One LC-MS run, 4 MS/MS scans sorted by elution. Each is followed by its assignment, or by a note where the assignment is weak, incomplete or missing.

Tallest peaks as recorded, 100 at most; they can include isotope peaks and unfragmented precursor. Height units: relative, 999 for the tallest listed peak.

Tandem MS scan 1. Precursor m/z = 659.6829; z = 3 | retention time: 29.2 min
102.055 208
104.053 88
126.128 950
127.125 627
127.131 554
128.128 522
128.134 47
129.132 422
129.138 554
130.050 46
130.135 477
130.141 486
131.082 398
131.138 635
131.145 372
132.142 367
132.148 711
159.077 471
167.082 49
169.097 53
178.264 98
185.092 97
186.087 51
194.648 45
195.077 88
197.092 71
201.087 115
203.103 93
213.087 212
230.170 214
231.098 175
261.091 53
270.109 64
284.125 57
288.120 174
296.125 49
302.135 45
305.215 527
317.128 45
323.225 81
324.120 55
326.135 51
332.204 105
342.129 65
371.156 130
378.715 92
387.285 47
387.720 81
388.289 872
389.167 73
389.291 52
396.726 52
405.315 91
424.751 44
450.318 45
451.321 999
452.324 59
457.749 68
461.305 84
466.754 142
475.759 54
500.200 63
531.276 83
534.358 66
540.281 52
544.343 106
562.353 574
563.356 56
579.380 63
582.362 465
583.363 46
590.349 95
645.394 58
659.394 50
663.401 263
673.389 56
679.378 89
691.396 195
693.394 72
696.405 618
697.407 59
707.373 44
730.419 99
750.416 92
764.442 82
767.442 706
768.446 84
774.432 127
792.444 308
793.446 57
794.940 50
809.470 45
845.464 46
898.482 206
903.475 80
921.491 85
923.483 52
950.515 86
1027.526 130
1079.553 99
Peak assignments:
- 451.321: y_1 +K[TMTpro]
- 582.362: y_2 +M
- 696.405: y_3 +N
- 767.442: y_4 +A
- 898.482: y_5 +M
- 1027.526: y_6 +E
- 730.419: y_7++ +K[TMTpro]
- 794.940: y_8++ +E
- 845.464: y_9++ +T
- 159.077: b_2 +SA
- 288.120: b_3 +E
- 389.167: b_4 +T
- 950.515: b_6 +EK[TMTpro]
- 475.759: b_6++
- 1079.553: b_7 +E
- 540.281: b_7++
- 679.378: y_3-NH3
- 750.416: y_4-NH3
- 270.109: b_3-H2O
- 371.156: b_4-H2O
- 500.200: b_5-H2O
- 466.754: b_6-H2O++
- 531.276: b_7-H2O++
- 186.087: internal AN
- 201.087: internal AE
- 203.103: internal ET-CO
- 213.087: internal ET-H2O
- 231.098: internal ET
- 261.091: internal EM
- 284.125: internal AET-H2O
- 302.135: internal AET
- 317.128: internal MAN
- 534.358: internal EK[TMTpro]-CO
- 544.343: internal EK[TMTpro]-H2O
- 562.353: internal EK[TMTpro]
- 645.394: internal TEK[TMTpro]-H2O
- 663.401: internal TEK[TMTpro]
- 673.389: internal EK[TMTpro]E-H2O
- 691.396: internal EK[TMTpro]E
- 693.394: internal K[TMTpro]EM
- 792.444: internal ETEK[TMTpro]
- 102.055: imm E
- 104.053: imm M
- 305.215: cleaved tag
- 126.128: tag reporter
- 127.125: tag reporter
- 127.131: tag reporter
- 128.128: tag reporter
- 128.134: tag reporter
- 129.132: tag reporter
- 129.138: tag reporter
- 130.135: tag reporter
- 130.141: tag reporter
- 131.138: tag reporter
- 131.145: tag reporter
- 132.142: tag reporter
- 132.148: tag reporter
- 452.324: y_1 13C
- 563.356: internal EK[TMTpro] 13C
- 583.363: y_2 13C
- 697.407: y_3 13C
- 768.446: y_4 13C
- 793.446: internal ETEK[TMTpro] 13C
Matches:
* SAETEK[TMTpro]EMANMK[TMTpro] (very high)
Monoisotopic mass: 1976.0204 Da | Mass error: +3.3 ppm

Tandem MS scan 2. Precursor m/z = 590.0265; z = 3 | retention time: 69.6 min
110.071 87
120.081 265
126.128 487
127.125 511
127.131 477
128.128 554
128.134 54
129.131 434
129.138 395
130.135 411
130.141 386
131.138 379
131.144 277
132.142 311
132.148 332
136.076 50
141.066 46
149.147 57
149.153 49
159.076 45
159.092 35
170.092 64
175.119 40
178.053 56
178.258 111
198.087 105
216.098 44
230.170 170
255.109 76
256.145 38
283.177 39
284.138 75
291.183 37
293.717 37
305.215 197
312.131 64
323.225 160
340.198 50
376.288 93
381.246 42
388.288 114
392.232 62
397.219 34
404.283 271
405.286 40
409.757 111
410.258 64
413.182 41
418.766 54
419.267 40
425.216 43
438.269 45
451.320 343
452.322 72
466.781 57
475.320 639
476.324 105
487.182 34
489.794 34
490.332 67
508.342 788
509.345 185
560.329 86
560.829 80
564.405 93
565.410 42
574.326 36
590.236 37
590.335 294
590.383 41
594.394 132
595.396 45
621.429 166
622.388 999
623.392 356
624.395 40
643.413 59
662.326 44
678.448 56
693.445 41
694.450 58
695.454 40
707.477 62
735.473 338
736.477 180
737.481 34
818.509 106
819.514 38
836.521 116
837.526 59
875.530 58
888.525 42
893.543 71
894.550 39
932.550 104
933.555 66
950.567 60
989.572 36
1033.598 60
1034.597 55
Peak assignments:
- 451.320: y_1 +K[TMTpro]
- 508.342: y_2 +G
- 621.429: y_3 +L
- 678.448: y_4 +G
- 836.521: y_6 +GT
- 418.766: y_6++
- 893.543: y_7 +G
- 950.567: y_8 +G
- 1033.598: y_9 +T[Dehydrated]
- 404.283: b_1 +[TMTpro]-V
- 475.320: b_2 +A
- 622.388: b_3 +F
- 735.473: b_4 +I
- 818.509: b_5 +T[Dehydrated]
- 875.530: b_6 +G
- 932.550: b_7 +G
- 989.572: b_8 +G
- 490.332: y_2-H2O
- 381.246: y_5-H2O++
- 409.757: y_6-H2O++
- 438.269: y_7-H2O++
- 466.781: y_8-H2O++
- 376.288: a_1
- 594.394: a_3
- 707.477: a_4
- 141.066: internal T[Dehydrated]G
- 159.076: internal GT
- 198.087: internal T[Dehydrated]GG
- 216.098: internal GGT
- 255.109: internal T[Dehydrated]GGG
- 120.081: imm F
- 305.215: cleaved tag
- 126.128: tag reporter
- 127.125: tag reporter
- 127.131: tag reporter
- 128.128: tag reporter
- 128.134: tag reporter
- 129.131: tag reporter
- 129.138: tag reporter
- 130.135: tag reporter
- 130.141: tag reporter
- 131.138: tag reporter
- 131.144: tag reporter
- 132.142: tag reporter
- 132.148: tag reporter
- 405.286: b_1 13C
- 410.258: y_6-H2O++ 13C
- 419.267: y_6++ 13C
- 452.322: y_1 13C
- 476.324: b_2 13C
- 509.345: y_2 13C
- 595.396: a_3 13C
- 623.392: b_3 13C
- 624.395: b_3 13C2
- 736.477: b_4 13C
- 737.481: b_4 13C2
- 819.514: b_5 13C
- 837.526: y_6 13C
- 894.550: y_7 13C
- 933.555: b_7 13C
- 1034.597: y_9 13C
Matches:
* [TMTpro]-VAFIT[Dehydrated]GGGTGLGK[TMTpro] (high)
* [TMTpro]-VAFITGGGT[Dehydrated]GLGK[TMTpro] (very low)
These differ only in where the modification sits.
Monoisotopic mass: 1767.0540 Da | Mass error: +2.1 ppm

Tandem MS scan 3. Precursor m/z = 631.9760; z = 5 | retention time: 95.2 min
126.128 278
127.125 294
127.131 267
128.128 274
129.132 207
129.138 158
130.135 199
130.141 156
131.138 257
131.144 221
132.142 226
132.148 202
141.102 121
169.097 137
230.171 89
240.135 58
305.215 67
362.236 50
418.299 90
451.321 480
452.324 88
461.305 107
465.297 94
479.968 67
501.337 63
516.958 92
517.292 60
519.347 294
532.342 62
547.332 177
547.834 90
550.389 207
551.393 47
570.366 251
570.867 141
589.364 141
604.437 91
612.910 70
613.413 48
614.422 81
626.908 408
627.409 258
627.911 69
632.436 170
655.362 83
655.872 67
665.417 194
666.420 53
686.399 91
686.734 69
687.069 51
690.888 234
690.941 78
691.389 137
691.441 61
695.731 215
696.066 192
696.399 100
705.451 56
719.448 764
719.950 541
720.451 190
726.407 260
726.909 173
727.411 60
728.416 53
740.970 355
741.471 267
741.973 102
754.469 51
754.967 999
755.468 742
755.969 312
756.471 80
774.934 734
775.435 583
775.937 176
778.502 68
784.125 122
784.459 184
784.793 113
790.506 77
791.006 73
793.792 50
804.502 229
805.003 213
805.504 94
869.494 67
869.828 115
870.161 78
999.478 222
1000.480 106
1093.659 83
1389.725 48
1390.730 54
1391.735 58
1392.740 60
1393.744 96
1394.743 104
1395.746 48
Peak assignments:
- 451.321: y_1 +K[TMTpro]
- 550.389: y_2 +V
- 665.417: y_3 +D
- 778.502: y_4 +L
- 690.888: y_10++
- 726.407: y_11++ +A
- 774.934: y_12++ +P
- 362.236: b_1 +[TMTpro]-G
- 461.305: b_2 +V
- 532.342: b_3 +A
- 589.364: b_4 +G
- 465.297: b_7++ +ALR
- 570.366: b_9++ +PL
- 626.908: b_10++ +L
- 690.941: b_11++ +Q
- 719.448: b_12++ +G
- 754.967: b_13++ +A
- 804.502: b_14++ +V
- 141.102: internal PA-CO
- 169.097: internal PA
- 240.135: internal PAA
- 305.215: cleaved tag
- 126.128: tag reporter
- 127.125: tag reporter
- 127.131: tag reporter
- 128.128: tag reporter
- 129.132: tag reporter
- 129.138: tag reporter
- 130.135: tag reporter
- 130.141: tag reporter
- 131.138: tag reporter
- 131.144: tag reporter
- 132.142: tag reporter
- 132.148: tag reporter
- 452.324: y_1 13C
- 551.393: y_2 13C
- 570.867: b_9++ 13C
- 627.409: b_10++ 13C
- 627.911: b_10++ 13C2
- 666.420: y_3 13C
- 691.389: y_10++ 13C
- 691.441: b_11++ 13C
- 719.950: b_12++ 13C
- 720.451: b_12++ 13C2
- 726.909: y_11++ 13C
- 727.411: y_11++ 13C2
- 755.468: b_13++ 13C
- 755.969: b_13++ 13C2
- 756.471: b_13++ 13C3
- 775.435: y_12++ 13C
- 775.937: y_12++ 13C2
- 805.003: b_14++ 13C
- 805.504: b_14++ 13C2
Matches:
* [TMTpro]-GVAGALRPLLQGAVPAASEPPVLDVK[TMTpro] with a sodium ion in place of a proton (+21.982 Da) (unlocalised) (high)

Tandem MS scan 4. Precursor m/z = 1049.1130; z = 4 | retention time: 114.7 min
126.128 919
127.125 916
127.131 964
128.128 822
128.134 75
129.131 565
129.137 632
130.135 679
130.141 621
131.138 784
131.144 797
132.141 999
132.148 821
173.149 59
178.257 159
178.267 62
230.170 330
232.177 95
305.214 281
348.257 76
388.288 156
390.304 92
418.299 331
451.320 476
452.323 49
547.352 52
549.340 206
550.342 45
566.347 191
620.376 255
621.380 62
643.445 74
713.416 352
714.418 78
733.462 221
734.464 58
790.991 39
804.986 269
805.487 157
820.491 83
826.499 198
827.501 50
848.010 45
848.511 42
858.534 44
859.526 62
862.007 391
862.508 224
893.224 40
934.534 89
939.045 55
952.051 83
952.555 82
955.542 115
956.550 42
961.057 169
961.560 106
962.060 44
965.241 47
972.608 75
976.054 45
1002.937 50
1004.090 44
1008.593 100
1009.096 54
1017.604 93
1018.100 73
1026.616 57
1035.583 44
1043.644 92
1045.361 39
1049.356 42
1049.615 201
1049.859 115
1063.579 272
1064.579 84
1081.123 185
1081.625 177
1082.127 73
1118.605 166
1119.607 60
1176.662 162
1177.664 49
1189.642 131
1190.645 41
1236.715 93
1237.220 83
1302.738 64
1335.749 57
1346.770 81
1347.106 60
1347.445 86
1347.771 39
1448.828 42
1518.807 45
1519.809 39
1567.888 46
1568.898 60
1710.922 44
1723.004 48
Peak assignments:
- 451.320: y_1 +K[TMTpro]
- 566.347: y_2 +D
- 713.416: y_3 +F
- 826.499: y_4 +I
- 955.542: y_5 +E
- 1118.605: y_6 +Y
- 1189.642: y_7 +A
- 1302.738: y_8 +L
- 1518.807: y_10 +SE
- 976.054: y_11++ +K[TMTpro]
- 1081.123: y_13++ +PL
- 418.299: b_1 +[TMTpro]-L
- 549.340: b_2 +M
- 620.376: b_3 +A
- 733.462: b_4 +L
- 820.491: b_5 +S
- 390.304: a_1
- 643.445: internal PLK[TMTpro]
- 859.526: internal PLK[TMTpro]SE
- 972.608: internal PLK[TMTpro]SEL
- 305.214: cleaved tag
- 126.128: tag reporter
- 127.125: tag reporter
- 127.131: tag reporter
- 128.128: tag reporter
- 128.134: tag reporter
- 129.131: tag reporter
- 129.137: tag reporter
- 130.135: tag reporter
- 130.141: tag reporter
- 131.138: tag reporter
- 131.144: tag reporter
- 132.141: tag reporter
- 132.148: tag reporter
- 452.323: y_1 13C
- 550.342: b_2 13C
- 621.380: b_3 13C
- 714.418: y_3 13C
- 734.464: b_4 13C
- 827.501: y_4 13C
- 956.550: y_5 13C
- 1081.625: y_13++ 13C
- 1082.127: y_13++ 13C2
- 1119.607: y_6 13C
- 1190.645: y_7 13C
- 1519.809: y_10 13C
Matches:
* [TMTpro]-LMALSN[Ammonia-loss]EIK[TMTpro]NP[Oxidation]TIPLK[TMTpro]SELAYEIFDK[TMTpro] (low)

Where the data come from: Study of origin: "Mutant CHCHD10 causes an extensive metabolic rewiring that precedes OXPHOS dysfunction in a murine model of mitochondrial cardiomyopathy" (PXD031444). Taxon: Mus musculus. Sample conditions: material: heart. The peptides result from digestion with trypsin. Fragmentation was carried out by HCD, with Orbitrap Fusion Lumos as the instrument.